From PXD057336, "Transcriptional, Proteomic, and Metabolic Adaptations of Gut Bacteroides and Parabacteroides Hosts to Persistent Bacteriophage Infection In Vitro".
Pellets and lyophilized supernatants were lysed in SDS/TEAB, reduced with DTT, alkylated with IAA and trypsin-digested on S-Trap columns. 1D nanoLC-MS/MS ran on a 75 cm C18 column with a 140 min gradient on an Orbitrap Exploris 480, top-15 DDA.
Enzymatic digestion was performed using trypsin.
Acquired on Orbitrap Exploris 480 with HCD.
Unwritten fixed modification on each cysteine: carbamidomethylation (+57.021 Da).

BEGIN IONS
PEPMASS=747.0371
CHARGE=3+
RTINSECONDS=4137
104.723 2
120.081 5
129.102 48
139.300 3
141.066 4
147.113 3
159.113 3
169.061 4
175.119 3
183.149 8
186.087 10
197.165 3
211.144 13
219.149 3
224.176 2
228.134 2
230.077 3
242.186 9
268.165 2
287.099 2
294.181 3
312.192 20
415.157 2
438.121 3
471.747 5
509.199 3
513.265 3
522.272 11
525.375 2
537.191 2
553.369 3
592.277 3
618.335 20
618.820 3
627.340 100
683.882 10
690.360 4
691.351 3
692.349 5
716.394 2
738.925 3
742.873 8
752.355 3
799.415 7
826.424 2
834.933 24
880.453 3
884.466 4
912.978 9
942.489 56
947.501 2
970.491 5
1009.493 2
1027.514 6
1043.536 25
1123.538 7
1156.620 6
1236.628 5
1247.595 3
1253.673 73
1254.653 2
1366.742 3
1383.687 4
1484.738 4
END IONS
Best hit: ANNDGVALTFINEKEQSNFK
Conf.: 99%
Modifications: none
Theoretical neutral mass: 2238.0917 Da
Mass error: -1.0 ppm
Cleavages seen: 15 of 19
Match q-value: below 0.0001
Residues the ladder does not order: A1-N2, E15-N18
Peak assignments:
147.11	y(1)
294.18	y(2)
752.36	y(6)
880.45	y(7)
1009.49	y(8)
1123.54	y(9)
1236.63	y(10)
618.82	y(10)^2
1383.69	y(11)
692.35	y(11)^2
1484.74	y(12)
742.87	y(12)^2
799.42	y(13)^2
834.93	y(14)^2
884.47	y(15)^2
912.98	y(16)^2
970.49	y(17)^2
1027.51	y(18)^2
186.09	b(2)
415.16	b(4)
129.10	y(1)-18
826.42	y(14)-17^2
169.06	b(2)-17
228.13	GVA internal
287.10	NDG internal
120.08	immonium F
Likely interfering peptide: KIPLTPEEVEALR/2 at m/z 747.93, with y(1) 175.12, b(2) 242.19, b(5) 553.37, y(6) 716.39, y(8) 942.49, y(9) 1043.54, y(10) 1156.62, y(11) 1253.67